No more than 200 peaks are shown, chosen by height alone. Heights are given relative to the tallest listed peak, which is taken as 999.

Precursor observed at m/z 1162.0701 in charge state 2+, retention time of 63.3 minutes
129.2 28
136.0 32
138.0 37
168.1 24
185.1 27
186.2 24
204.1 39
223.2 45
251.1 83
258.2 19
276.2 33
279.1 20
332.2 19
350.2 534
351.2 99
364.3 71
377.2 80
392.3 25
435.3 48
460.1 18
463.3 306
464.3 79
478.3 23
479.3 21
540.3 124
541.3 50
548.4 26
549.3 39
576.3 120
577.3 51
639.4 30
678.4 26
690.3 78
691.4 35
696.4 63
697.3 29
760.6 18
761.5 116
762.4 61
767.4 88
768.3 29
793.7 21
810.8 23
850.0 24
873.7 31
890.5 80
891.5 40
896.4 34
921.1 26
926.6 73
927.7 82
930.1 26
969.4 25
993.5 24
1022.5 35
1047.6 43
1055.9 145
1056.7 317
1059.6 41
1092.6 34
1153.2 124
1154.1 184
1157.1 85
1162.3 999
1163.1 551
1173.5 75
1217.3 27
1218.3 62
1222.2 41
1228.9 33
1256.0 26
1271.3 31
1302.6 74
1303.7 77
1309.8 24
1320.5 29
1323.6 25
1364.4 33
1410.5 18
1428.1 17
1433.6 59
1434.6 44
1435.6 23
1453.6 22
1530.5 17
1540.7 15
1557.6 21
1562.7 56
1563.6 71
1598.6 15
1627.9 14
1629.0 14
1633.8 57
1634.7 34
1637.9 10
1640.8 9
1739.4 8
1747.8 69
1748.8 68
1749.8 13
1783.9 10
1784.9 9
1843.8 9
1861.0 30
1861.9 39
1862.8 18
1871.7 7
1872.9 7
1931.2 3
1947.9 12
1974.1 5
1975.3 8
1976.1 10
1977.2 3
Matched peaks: [(276.2, "y2"), (377.2, "y3"), (540.3, "y4"), (639.4, "y5"), (696.4, "y6"), (767.4, "y7"), (896.4, "y8"), (1059.6, "y9"), (1173.5, "y10"), (1302.6, "y11"), (1433.6, "y12"), (1562.7, "y13"), (1633.8, "y14"), (1747.8, "y15"), (1861.0, "y16"), (1055.9, "y18^2"), (350.2, "b3"), (463.3, "b4"), (576.3, "b5"), (690.3, "b6"), (761.5, "b7"), (890.5, "b8"), (1627.9, "b14"), (1783.9, "b16"), (129.2, "y1-H2O"), (258.2, "y2-H2O"), (678.4, "y6-H2O"), (1843.8, "y16-NH3"), (332.2, "b3-H2O"), (185.1, "a2"), (435.3, "a4"), (548.4, "a5"), (993.5, "a9"), (1153.2, "parent-H2O^2"), (136.0, "imm Y"), (351.2, "b3 iso1"), (464.3, "b4 iso1"), (541.3, "y4 iso1"), (577.3, "b5 iso1"), (691.4, "b6 iso1"), (697.3, "y6 iso1"), (762.4, "b7 iso1"), (768.3, "y7 iso1"), (891.5, "b8 iso1"), (1434.6, "y12 iso1"), (1629.0, "b14 iso1"), (1634.7, "y14 iso1"), (1748.8, "y15 iso1"), (1784.9, "b16 iso1"), (1861.9, "y16 iso1")]
Best match: VIHIINAEMENYEAGVYTEK, 99%
Calculated monoisotopic mass: 2322.1202 Da
Error: +2.3 ppm
Backbone bonds with an ion: 17 of 19
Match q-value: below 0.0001
Organism: Mus musculus
Residues whose order the peaks leave open: V1-I2, E19-K20

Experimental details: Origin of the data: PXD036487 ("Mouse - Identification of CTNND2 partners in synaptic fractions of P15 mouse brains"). The analysed material came from Mus musculus. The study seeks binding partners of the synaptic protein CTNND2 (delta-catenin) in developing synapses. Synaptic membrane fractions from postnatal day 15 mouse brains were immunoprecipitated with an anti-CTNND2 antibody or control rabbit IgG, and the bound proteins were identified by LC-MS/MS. Sample details: strain: Swiss; material: brain synaptic membrane fraction; time: postnatal day 15. Cleavage enzyme: trypsin. Measured on Orbitrap Fusion (HCD). Expect fragment mass errors of up to 0.5 m/z.